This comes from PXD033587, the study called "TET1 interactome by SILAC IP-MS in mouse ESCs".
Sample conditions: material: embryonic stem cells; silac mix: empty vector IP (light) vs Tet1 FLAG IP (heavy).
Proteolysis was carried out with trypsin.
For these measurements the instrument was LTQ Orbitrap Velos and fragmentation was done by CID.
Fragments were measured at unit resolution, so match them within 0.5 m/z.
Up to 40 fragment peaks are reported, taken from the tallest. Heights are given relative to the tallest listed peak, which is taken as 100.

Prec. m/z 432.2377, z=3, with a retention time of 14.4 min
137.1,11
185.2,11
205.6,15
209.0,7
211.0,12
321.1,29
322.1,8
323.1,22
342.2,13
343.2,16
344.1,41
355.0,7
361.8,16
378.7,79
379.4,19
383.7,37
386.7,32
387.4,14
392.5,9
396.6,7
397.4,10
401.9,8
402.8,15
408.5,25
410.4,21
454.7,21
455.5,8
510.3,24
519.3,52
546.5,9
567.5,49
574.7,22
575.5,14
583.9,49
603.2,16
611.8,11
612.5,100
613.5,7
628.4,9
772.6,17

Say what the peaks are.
{"y1": 185.2, "y6^2+": 386.7, "b4": 387.4, "y3": 410.4, "y8^2+": 519.3, "y4": 546.5, "y9^2+": 583.9, "y10^2+": 612.5, "y6": 772.6}

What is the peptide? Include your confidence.
1. AGEEK(+8)PEK(+8)PQR(+10) | very strong, 99%